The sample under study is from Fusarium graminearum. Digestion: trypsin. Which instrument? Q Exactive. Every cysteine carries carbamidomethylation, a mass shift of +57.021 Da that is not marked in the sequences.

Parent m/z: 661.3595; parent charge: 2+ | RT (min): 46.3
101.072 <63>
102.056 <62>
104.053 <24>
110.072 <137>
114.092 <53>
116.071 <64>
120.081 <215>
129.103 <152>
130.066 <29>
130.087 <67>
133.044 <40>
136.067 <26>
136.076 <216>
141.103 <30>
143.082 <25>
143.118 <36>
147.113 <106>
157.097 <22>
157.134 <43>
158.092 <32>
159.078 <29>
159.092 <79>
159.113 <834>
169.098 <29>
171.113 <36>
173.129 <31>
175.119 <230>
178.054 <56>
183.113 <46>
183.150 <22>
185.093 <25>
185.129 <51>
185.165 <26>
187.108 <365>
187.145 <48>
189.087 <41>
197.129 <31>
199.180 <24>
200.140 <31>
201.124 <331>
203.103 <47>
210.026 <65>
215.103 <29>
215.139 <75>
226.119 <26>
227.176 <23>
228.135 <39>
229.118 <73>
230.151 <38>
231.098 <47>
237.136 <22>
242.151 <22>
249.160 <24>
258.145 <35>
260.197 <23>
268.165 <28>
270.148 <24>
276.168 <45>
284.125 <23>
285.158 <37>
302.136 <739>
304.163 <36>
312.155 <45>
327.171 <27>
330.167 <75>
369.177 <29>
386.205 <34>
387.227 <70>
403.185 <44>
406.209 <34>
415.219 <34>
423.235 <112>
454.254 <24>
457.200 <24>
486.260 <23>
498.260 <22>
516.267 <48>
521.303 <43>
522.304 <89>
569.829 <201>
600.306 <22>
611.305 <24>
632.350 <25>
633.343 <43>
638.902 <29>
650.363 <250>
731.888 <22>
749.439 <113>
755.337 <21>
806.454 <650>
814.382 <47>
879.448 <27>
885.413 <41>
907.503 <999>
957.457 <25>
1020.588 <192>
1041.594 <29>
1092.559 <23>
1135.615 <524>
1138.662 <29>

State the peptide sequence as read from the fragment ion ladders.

The precursor appears at m/z 661.3595 with charge 2+; its neutral mass is 1320.704 Da.

Series: y; read from: C-terminus; start: water plus a proton (19.018):
y1 175.119: +156.101 = R
y2 276.168: +101.049 = T
y3 423.235: +147.067 = F
y4 522.304: +99.069 = V
y5 650.363: +128.059 = Q
y6 749.439: +99.076 = V
y7 806.454: +57.015 = G
y8 907.503: +101.049 = T
y9 1020.588: +113.085 = L/I
y10 1135.615: +115.027 = D
Taking the last y ion from MH+ leaves 186.10 = a gap (could be W, or S + V, in either order)

The b ions, taken from the N-terminus, build up from a proton (1.007):
b2 187.108: +186.101 = a gap (could be S + V, in either order)
b3 302.136: +115.028 = D
b4 415.219: +113.083 = L/I
b5 516.267: +101.048 = T

Combined: <186.101>DLTGVQVFTR. These steps give only the mass of each gap. Each L may be isoleucine.

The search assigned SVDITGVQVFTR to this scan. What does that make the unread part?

186.101 = SV (calculated 186.100)
Its calculated mass is 1320.704 Da, and the precursor gives 1320.704.

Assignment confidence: very high
What each peak is:
* 101.072 = immonium Q
* 120.081 = immonium F
* 129.103 = internal GV-CO
* 157.097 = internal GV
* 158.092 = y1-NH3
* 159.078 = internal TG
* 159.113 = a2
* 169.098 = b2-H2O
* 175.119 = y1
* 187.108 = b2
* 187.145 = internal IT-CO
* 197.129 = internal IT-H2O
* 200.140 = internal VQ-CO
* 201.124 = internal DI-CO
* 215.103 = internal VD
* 215.139 = internal IT
* 228.135 = internal VQ
* 229.118 = internal DI
* 258.145 = internal TGV
* 276.168 = y2
* 284.125 = b3-H2O
* 285.158 = internal GVQ
* 302.136 = b3
* 312.155 = internal DIT-H2O
* 330.167 = internal DIT
* 386.205 = internal TGVQ
* 387.227 = a4
* 406.209 = y3-NH3
* 415.219 = b4
* 423.235 = y3
* 454.254 = y8++
* 498.260 = b5-H2O
* 516.267 = b5
* 522.304 = y4
* 632.350 = y5-H2O
* 633.343 = y5-NH3
* 650.363 = y5
* 749.439 = y6
* 806.454 = y7
* 907.503 = y8
* 1020.588 = y9
* 1135.615 = y10